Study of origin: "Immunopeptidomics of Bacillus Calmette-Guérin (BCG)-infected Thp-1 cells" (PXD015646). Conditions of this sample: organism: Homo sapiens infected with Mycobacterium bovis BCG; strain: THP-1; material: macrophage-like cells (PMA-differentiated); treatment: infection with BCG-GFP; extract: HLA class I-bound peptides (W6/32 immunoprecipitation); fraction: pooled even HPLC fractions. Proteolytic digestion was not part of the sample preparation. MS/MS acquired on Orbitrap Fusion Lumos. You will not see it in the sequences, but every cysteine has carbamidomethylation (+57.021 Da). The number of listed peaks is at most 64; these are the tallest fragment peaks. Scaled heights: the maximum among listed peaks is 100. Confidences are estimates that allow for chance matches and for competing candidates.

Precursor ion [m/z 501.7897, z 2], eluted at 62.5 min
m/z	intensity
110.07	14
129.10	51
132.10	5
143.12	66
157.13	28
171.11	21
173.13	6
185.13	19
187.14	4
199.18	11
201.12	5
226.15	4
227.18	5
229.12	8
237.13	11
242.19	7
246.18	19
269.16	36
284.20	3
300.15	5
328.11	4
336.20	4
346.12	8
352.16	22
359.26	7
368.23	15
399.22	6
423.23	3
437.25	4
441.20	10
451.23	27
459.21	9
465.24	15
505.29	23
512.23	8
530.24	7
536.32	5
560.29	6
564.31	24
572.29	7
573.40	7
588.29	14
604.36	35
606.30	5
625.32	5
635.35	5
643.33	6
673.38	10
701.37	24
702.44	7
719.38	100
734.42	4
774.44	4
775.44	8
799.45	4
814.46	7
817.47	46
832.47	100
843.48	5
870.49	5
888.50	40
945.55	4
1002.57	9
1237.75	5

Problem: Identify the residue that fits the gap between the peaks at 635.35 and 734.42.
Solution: The separation is 99.07, consistent with valine (V) at residue mass 99.07.

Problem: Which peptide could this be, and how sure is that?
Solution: GLIDVHVHL (confidence 99%)

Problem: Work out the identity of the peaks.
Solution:
110.07,imm H
132.10,y1
143.12,a2
171.11,b2
199.18,int(LI-28)
201.12,int(ID-28)
227.18,int(LI)
229.12,int(ID)
237.13,int(VH)
269.16,y2
284.20,b3
336.20,int(VHV)
352.16,int(DVH)
368.23,y3
399.22,b4
451.23,int(DVHV)
465.24,int(IDVH)
505.29,y4
604.36,y5
635.35,b6
701.37,y6-18
719.38,y6
734.42,b7
814.46,y7-18
832.47,y7
945.55,y8
1002.57,p

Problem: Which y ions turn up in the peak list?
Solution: y1, y2, y3, y4, y5, y6, y7 and y8.

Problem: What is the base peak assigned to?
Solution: m/z 719.38 is due to y6, that is, the last 6 residues (DVHVHL), charge 1+.

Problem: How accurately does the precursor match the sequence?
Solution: The theoretical m/z is 501.7902, which gives an error of -1.0 ppm.

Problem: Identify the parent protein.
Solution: Multifunctional protein CAD (CAD, P27708, Homo sapiens), residues 1466 to 1474.